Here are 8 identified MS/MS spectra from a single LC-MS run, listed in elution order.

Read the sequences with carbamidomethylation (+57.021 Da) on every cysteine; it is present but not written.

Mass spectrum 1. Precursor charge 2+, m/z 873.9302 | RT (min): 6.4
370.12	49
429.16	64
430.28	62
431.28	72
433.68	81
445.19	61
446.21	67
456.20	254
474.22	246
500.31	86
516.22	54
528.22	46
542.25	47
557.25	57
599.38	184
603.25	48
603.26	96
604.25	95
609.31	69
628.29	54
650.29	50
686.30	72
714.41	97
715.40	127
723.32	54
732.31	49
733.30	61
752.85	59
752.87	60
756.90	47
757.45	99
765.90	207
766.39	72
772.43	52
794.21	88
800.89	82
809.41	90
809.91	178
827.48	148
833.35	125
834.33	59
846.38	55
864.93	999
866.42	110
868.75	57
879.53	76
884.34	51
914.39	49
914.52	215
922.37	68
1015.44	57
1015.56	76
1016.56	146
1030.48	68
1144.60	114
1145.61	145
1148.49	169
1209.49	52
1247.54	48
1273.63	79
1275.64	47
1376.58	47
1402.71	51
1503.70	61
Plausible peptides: {"ESKEEETSIDVAGKPK": "99%"}
Precursor mass error: -12.9 ppm
Cleavages seen: 13 of 15
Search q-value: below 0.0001
Observed mass: 1745.846 Da
Peak annotations:
370.12	49	unassigned
429.16	64	unassigned
430.28	62	unassigned
431.28	72	unassigned
433.68	81	unassigned
445.19	61	unassigned
446.21	67	unassigned
456.20	254	b_4-H2O
474.22	246	b_4
500.31	86	y_5
516.22	54	unassigned
528.22	46	unassigned
542.25	47	unassigned
557.25	57	unassigned
599.38	184	y_6
603.25	48	unassigned
603.26	96	b_5
604.25	95	unassigned
609.31	69	unassigned
628.29	54	unassigned
650.29	50	unassigned
686.30	72	unassigned
714.41	97	y_7
715.40	127	unassigned
723.32	54	unassigned
732.31	49	b_6
733.30	61	unassigned
752.85	59	unassigned
752.87	60	unassigned
756.90	47	y_14-H2O 2+
757.45	99	unassigned
765.90	207	y_14 2+
766.39	72	unassigned
772.43	52	unassigned
794.21	88	unassigned
800.89	82	b_15 2+
809.41	90	y_15 2+
809.91	178	unassigned
827.48	148	y_8
833.35	125	b_7
834.33	59	unassigned
846.38	55	unassigned
864.93	999	precursor-H2O 2+
866.42	110	unassigned
868.75	57	unassigned
879.53	76	unassigned
884.34	51	unassigned
914.39	49	unassigned
914.52	215	y_9
922.37	68	unassigned
1015.44	57	b_9-H2O
1015.56	76	y_10
1016.56	146	unassigned
1030.48	68	unassigned
1144.60	114	y_11
1145.61	145	unassigned
1148.49	169	b_10
1209.49	52	unassigned
1247.54	48	b_11
1273.63	79	y_12
1275.64	47	unassigned
1376.58	47	unassigned
1402.71	51	y_13
1503.70	61	b_14

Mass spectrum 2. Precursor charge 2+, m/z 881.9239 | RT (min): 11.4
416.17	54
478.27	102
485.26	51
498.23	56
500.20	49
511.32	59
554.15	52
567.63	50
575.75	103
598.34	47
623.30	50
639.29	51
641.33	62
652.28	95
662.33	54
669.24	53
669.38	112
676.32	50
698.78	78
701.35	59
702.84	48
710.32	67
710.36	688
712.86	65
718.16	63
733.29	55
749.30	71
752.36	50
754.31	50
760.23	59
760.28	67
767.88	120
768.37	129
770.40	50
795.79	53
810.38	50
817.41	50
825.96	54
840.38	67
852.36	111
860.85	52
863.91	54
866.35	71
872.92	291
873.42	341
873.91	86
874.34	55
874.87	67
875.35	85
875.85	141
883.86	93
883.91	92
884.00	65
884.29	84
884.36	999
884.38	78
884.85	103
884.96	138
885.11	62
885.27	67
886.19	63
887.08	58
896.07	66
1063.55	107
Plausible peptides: {"EVDPSATHQEASGPPLK": "90%"}
Precursor mass error: -11.4 ppm
Cleavages seen: 6 of 16
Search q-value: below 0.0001
Observed mass: 1761.833 Da
Peak annotations:
416.17	54	unassigned
478.27	102	unassigned
485.26	51	unassigned
498.23	56	unassigned
500.20	49	unassigned
511.32	59	y_5
554.15	52	unassigned
567.63	50	unassigned
575.75	103	unassigned
598.34	47	unassigned
623.30	50	unassigned
639.29	51	unassigned
641.33	62	unassigned
652.28	95	unassigned
662.33	54	unassigned
669.24	53	unassigned
669.38	112	y_7
676.32	50	unassigned
698.78	78	unassigned
701.35	59	y_14-H2O 2+
702.84	48	unassigned
710.32	67	unassigned
710.36	688	y_14 2+
712.86	65	unassigned
718.16	63	unassigned
733.29	55	unassigned
749.30	71	unassigned
752.36	50	unassigned
754.31	50	unassigned
760.23	59	unassigned
760.28	67	unassigned
767.88	120	y_15 2+
768.37	129	unassigned
770.40	50	unassigned
795.79	53	unassigned
810.38	50	unassigned
817.41	50	y_16 2+
825.96	54	unassigned
840.38	67	unassigned
852.36	111	unassigned
860.85	52	unassigned
863.91	54	unassigned
866.35	71	unassigned
872.92	291	precursor-H2O 2+
873.42	341	precursor-NH3 2+
873.91	86	unassigned
874.34	55	unassigned
874.87	67	unassigned
875.35	85	unassigned
875.85	141	unassigned
883.86	93	unassigned
883.91	92	unassigned
884.00	65	unassigned
884.29	84	unassigned
884.36	999	unassigned
884.38	78	unassigned
884.85	103	unassigned
884.96	138	unassigned
885.11	62	unassigned
885.27	67	unassigned
886.19	63	unassigned
887.08	58	unassigned
896.07	66	unassigned
1063.55	107	y_10

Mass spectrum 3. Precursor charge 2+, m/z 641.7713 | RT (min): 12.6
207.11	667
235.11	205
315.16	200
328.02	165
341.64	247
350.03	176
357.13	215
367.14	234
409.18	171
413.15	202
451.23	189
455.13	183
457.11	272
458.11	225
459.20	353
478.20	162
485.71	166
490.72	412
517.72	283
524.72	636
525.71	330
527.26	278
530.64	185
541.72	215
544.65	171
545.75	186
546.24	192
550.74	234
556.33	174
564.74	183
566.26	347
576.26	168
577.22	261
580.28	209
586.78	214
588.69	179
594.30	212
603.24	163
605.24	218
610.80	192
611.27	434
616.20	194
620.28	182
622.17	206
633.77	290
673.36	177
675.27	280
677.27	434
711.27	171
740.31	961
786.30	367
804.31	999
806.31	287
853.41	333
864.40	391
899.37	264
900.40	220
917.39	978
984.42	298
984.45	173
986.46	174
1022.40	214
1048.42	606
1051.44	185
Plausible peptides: {"SFMLEEHM[Oxidation]DK": "99%"}
Precursor mass error: -6.9 ppm
Cleavages seen: 6 of 9
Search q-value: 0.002
Observed mass: 1281.528 Da
Peak annotations:
207.11	667	a_2
235.11	205	b_2
315.16	200	unassigned
328.02	165	unassigned
341.64	247	unassigned
350.03	176	unassigned
357.13	215	unassigned
367.14	234	unassigned
409.18	171	y_3
413.15	202	unassigned
451.23	189	unassigned
455.13	183	unassigned
457.11	272	unassigned
458.11	225	unassigned
459.20	353	y_7 2+
478.20	162	unassigned
485.71	166	unassigned
490.72	412	unassigned
517.72	283	unassigned
524.72	636	y_8 2+
525.71	330	unassigned
527.26	278	unassigned
530.64	185	unassigned
541.72	215	unassigned
544.65	171	unassigned
545.75	186	unassigned
546.24	192	y_4
550.74	234	unassigned
556.33	174	unassigned
564.74	183	unassigned
566.26	347	unassigned
576.26	168	unassigned
577.22	261	unassigned
580.28	209	unassigned
586.78	214	unassigned
588.69	179	unassigned
594.30	212	unassigned
603.24	163	unassigned
605.24	218	unassigned
610.80	192	unassigned
611.27	434	y_5-CH4SO
616.20	194	unassigned
620.28	182	unassigned
622.17	206	unassigned
633.77	290	unassigned
673.36	177	unassigned
675.27	280	y_5
677.27	434	unassigned
711.27	171	unassigned
740.31	961	y_6-CH4SO
786.30	367	y_6-H2O
804.31	999	y_6
806.31	287	unassigned
853.41	333	unassigned
864.40	391	unassigned
899.37	264	y_7-H2O
900.40	220	unassigned
917.39	978	y_7
984.42	298	unassigned
984.45	173	unassigned
986.46	174	unassigned
1022.40	214	unassigned
1048.42	606	y_8
1051.44	185	unassigned

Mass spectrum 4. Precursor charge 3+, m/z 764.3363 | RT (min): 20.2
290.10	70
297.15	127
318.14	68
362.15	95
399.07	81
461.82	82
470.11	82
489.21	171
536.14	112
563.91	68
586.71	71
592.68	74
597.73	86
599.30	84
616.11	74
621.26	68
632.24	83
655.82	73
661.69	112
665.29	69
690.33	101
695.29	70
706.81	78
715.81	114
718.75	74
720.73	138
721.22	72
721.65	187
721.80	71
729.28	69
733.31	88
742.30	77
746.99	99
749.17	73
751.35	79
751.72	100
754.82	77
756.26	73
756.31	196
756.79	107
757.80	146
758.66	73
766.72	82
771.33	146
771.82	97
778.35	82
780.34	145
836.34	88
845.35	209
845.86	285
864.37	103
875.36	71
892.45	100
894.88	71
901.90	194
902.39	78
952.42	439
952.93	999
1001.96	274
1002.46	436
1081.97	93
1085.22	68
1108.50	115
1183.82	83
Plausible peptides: {"GACVTLMQGHEGSVSSCHFAR": "90%"}
Precursor mass error: -7.4 ppm
Cleavages seen: 8 of 20
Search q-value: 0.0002
Observed mass: 2289.987 Da
Peak annotations:
290.10	70	unassigned
297.15	127	unassigned
318.14	68	unassigned
362.15	95	unassigned
399.07	81	unassigned
461.82	82	unassigned
470.11	82	unassigned
489.21	171	b_5
536.14	112	unassigned
563.91	68	unassigned
586.71	71	unassigned
592.68	74	unassigned
597.73	86	unassigned
599.30	84	unassigned
616.11	74	unassigned
621.26	68	b_12 2+
632.24	83	unassigned
655.82	73	unassigned
661.69	112	unassigned
665.29	69	unassigned
690.33	101	unassigned
695.29	70	unassigned
706.81	78	y_13-H2O 2+
715.81	114	y_13 2+
718.75	74	unassigned
720.73	138	unassigned
721.22	72	unassigned
721.65	187	y_19 3+
721.80	71	unassigned
729.28	69	unassigned
733.31	88	unassigned
742.30	77	unassigned
746.99	99	unassigned
749.17	73	unassigned
751.35	79	unassigned
751.72	100	unassigned
754.82	77	unassigned
756.26	73	unassigned
756.31	196	unassigned
756.79	107	unassigned
757.80	146	unassigned
758.66	73	precursor-NH3 3+
766.72	82	unassigned
771.33	146	y_14-NH3 2+
771.82	97	unassigned
778.35	82	unassigned
780.34	145	unassigned
836.34	88	y_15-H2O 2+
845.35	209	y_15 2+
845.86	285	unassigned
864.37	103	y_7
875.36	71	unassigned
892.45	100	unassigned
894.88	71	unassigned
901.90	194	y_16 2+
902.39	78	unassigned
952.42	439	y_17 2+
952.93	999	unassigned
1001.96	274	y_18 2+
1002.46	436	y_18 2+ iso1
1081.97	93	y_19 2+
1085.22	68	unassigned
1108.50	115	y_20-H2O 2+
1183.82	83	unassigned

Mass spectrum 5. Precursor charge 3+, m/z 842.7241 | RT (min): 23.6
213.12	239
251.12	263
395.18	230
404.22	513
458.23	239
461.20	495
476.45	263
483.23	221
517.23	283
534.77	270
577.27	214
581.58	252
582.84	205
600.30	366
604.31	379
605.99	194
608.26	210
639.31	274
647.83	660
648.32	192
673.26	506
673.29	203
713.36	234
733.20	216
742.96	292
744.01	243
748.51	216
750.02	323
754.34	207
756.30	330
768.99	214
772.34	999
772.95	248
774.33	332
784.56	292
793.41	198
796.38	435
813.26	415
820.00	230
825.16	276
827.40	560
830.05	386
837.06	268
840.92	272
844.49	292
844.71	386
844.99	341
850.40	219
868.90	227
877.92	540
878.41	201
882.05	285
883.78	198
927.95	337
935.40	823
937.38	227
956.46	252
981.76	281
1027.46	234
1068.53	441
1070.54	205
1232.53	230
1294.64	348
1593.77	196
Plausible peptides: {"FMEQHVYPAEPELQSHQASAAR": "90%"}
Precursor mass error: -10.0 ppm
Cleavages seen: 8 of 21
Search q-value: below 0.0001
Observed mass: 2525.150 Da
Peak annotations:
213.12	239	unassigned
251.12	263	a_2
395.18	230	unassigned
404.22	513	y_4
458.23	239	y_5-NH3
461.20	495	int YPAE
476.45	263	unassigned
483.23	221	unassigned
517.23	283	unassigned
534.77	270	y_10 2+
577.27	214	unassigned
581.58	252	unassigned
582.84	205	unassigned
600.30	366	unassigned
604.31	379	unassigned
605.99	194	unassigned
608.26	210	b_10-NH3 2+
639.31	274	y_12-NH3 2+
647.83	660	y_12 2+
648.32	192	unassigned
673.26	506	unassigned
673.29	203	b_5
713.36	234	unassigned
733.20	216	unassigned
742.96	292	unassigned
744.01	243	unassigned
748.51	216	unassigned
750.02	323	y_20 3+
754.34	207	b_6-H2O
756.30	330	unassigned
768.99	214	unassigned
772.34	999	b_6
772.95	248	unassigned
774.33	332	unassigned
784.56	292	unassigned
793.41	198	unassigned
796.38	435	y_15 2+
813.26	415	unassigned
820.00	230	unassigned
825.16	276	unassigned
827.40	560	y_8
830.05	386	unassigned
837.06	268	precursor-NH3 3+
840.92	272	unassigned
844.49	292	unassigned
844.71	386	unassigned
844.99	341	unassigned
850.40	219	b_14 2+
868.90	227	y_16-H2O 2+
877.92	540	y_16 2+
878.41	201	unassigned
882.05	285	unassigned
883.78	198	unassigned
927.95	337	unassigned
935.40	823	b_7
937.38	227	unassigned
956.46	252	unassigned
981.76	281	unassigned
1027.46	234	unassigned
1068.53	441	y_10
1070.54	205	unassigned
1232.53	230	b_10
1294.64	348	y_12
1593.77	196	unassigned

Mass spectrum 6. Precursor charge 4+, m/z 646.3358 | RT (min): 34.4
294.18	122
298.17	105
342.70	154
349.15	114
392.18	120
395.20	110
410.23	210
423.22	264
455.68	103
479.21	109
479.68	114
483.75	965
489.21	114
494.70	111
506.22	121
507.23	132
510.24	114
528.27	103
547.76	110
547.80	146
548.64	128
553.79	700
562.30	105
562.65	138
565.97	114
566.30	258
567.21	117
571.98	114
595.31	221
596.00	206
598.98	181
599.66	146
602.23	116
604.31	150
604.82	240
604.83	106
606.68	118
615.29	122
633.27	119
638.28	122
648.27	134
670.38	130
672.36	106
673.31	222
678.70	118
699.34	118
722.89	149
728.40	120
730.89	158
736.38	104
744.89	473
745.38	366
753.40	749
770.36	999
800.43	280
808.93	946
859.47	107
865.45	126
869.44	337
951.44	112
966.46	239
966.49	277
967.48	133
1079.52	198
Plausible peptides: {"EELRPIRPDTPPSKPVAFEEFK": "90%"}
Precursor mass error: -15.5 ppm
Cleavages seen: 9 of 21
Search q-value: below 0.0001
Observed mass: 2581.314 Da
Peak annotations:
294.18	122	y_2
298.17	105	unassigned
342.70	154	unassigned
349.15	114	unassigned
392.18	120	unassigned
395.20	110	unassigned
410.23	210	int PPSK
423.22	264	y_3
455.68	103	unassigned
479.21	109	unassigned
479.68	114	unassigned
483.75	965	y_8 2+
489.21	114	unassigned
494.70	111	unassigned
506.22	121	unassigned
507.23	132	unassigned
510.24	114	unassigned
528.27	103	b_4
547.76	110	unassigned
547.80	146	y_9 2+
548.64	128	unassigned
553.79	700	b_9 2+
562.30	105	unassigned
562.65	138	unassigned
565.97	114	unassigned
566.30	258	unassigned
567.21	117	unassigned
571.98	114	b_15 3+
595.31	221	b_10-H2O 2+
596.00	206	unassigned
598.98	181	unassigned
599.66	146	unassigned
602.23	116	unassigned
604.31	150	unassigned
604.82	240	unassigned
604.83	106	unassigned
606.68	118	unassigned
615.29	122	unassigned
633.27	119	unassigned
638.28	122	unassigned
648.27	134	unassigned
670.38	130	unassigned
672.36	106	unassigned
673.31	222	int PVAFEE
678.70	118	unassigned
699.34	118	y_5
722.89	149	unassigned
728.40	120	unassigned
730.89	158	unassigned
736.38	104	b_13-NH3 2+
744.89	473	b_13 2+
745.38	366	unassigned
753.40	749	unassigned
770.36	999	y_6
800.43	280	b_14-NH3 2+
808.93	946	b_14 2+
859.47	107	unassigned
865.45	126	unassigned
869.44	337	y_7
951.44	112	unassigned
966.46	239	unassigned
966.49	277	y_8
967.48	133	unassigned
1079.52	198	unassigned

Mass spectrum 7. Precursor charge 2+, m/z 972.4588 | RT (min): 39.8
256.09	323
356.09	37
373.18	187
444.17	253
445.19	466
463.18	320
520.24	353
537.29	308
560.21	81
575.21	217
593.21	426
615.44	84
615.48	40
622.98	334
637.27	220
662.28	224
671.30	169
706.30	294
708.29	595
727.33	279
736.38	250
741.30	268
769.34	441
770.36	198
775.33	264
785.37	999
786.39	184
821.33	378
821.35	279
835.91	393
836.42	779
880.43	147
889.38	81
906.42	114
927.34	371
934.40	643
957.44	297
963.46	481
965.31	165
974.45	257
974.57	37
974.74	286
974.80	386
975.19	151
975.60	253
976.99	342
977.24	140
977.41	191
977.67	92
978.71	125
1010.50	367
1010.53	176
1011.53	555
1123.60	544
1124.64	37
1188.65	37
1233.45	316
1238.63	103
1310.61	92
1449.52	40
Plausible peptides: {"DASSTMLDLPKPPAEDTR": "90%"}
Precursor mass error: -14.2 ppm
Cleavages seen: 7 of 17
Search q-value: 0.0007
Observed mass: 1942.903 Da
Peak annotations:
256.09	323	b_3-H2O
356.09	37	unassigned
373.18	187	y_3-H2O
444.17	253	b_5-H2O
445.19	466	unassigned
463.18	320	unassigned
520.24	353	y_4
537.29	308	unassigned
560.21	81	unassigned
575.21	217	b_6-H2O
593.21	426	b_6
615.44	84	unassigned
615.48	40	unassigned
622.98	334	unassigned
637.27	220	unassigned
662.28	224	unassigned
671.30	169	y_6-NH3
706.30	294	b_7
708.29	595	unassigned
727.33	279	unassigned
736.38	250	unassigned
741.30	268	unassigned
769.34	441	unassigned
770.36	198	unassigned
775.33	264	unassigned
785.37	999	y_7
786.39	184	unassigned
821.33	378	b_8
821.35	279	unassigned
835.91	393	y_15 2+
836.42	779	y_15 2+ iso1
880.43	147	unassigned
889.38	81	unassigned
906.42	114	y_17-NH3 2+
927.34	371	unassigned
934.40	643	b_9
957.44	297	unassigned
963.46	481	precursor-H2O 2+
965.31	165	unassigned
974.45	257	unassigned
974.57	37	unassigned
974.74	286	unassigned
974.80	386	unassigned
975.19	151	unassigned
975.60	253	unassigned
976.99	342	unassigned
977.24	140	unassigned
977.41	191	unassigned
977.67	92	unassigned
978.71	125	unassigned
1010.50	367	unassigned
1010.53	176	y_9
1011.53	555	unassigned
1123.60	544	y_10
1124.64	37	unassigned
1188.65	37	unassigned
1233.45	316	unassigned
1238.63	103	y_11
1310.61	92	unassigned
1449.52	40	unassigned

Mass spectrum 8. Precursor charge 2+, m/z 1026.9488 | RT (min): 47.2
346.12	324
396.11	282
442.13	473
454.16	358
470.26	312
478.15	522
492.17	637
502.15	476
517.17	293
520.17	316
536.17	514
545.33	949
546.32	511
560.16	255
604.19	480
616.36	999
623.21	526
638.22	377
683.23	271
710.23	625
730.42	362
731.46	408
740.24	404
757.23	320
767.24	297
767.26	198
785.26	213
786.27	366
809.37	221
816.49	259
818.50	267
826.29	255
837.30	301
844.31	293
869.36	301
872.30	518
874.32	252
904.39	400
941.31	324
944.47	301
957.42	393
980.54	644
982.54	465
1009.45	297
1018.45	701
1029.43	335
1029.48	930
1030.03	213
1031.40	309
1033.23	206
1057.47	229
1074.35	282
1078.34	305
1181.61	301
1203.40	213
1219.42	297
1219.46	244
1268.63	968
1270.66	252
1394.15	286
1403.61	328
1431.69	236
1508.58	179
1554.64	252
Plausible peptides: {"GSMSDGSYSSDYSLAAVDLK": "90%"}
Precursor mass error: -7.9 ppm
Cleavages seen: 8 of 19
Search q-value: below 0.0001
Observed mass: 2051.883 Da
Peak annotations:
346.12	324	unassigned
396.11	282	unassigned
442.13	473	unassigned
454.16	358	unassigned
470.26	312	unassigned
478.15	522	b_5
492.17	637	unassigned
502.15	476	unassigned
517.17	293	b_6-H2O
520.17	316	unassigned
536.17	514	unassigned
545.33	949	y_5
546.32	511	unassigned
560.16	255	unassigned
604.19	480	b_7-H2O
616.36	999	y_6
623.21	526	unassigned
638.22	377	unassigned
683.23	271	unassigned
710.23	625	unassigned
730.42	362	unassigned
731.46	408	unassigned
740.24	404	unassigned
757.23	320	unassigned
767.24	297	unassigned
767.26	198	b_8-H2O
785.26	213	b_8
786.27	366	unassigned
809.37	221	unassigned
816.49	259	y_8
818.50	267	unassigned
826.29	255	unassigned
837.30	301	unassigned
844.31	293	a_9
869.36	301	unassigned
872.30	518	b_9
874.32	252	unassigned
904.39	400	unassigned
941.31	324	b_10-H2O
944.47	301	unassigned
957.42	393	unassigned
980.54	644	unassigned
982.54	465	unassigned
1009.45	297	unassigned
1018.45	701	precursor-NH3 2+
1029.43	335	unassigned
1029.48	930	unassigned
1030.03	213	unassigned
1031.40	309	unassigned
1033.23	206	unassigned
1057.47	229	unassigned
1074.35	282	b_11
1078.34	305	unassigned
1181.61	301	y_11
1203.40	213	unassigned
1219.42	297	b_12-H2O
1219.46	244	unassigned
1268.63	968	y_12
1270.66	252	unassigned
1394.15	286	unassigned
1403.61	328	unassigned
1431.69	236	y_13
1508.58	179	b_15
1554.64	252	unassigned

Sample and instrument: Cleaved with trypsin. The data come from timsTOF Pro.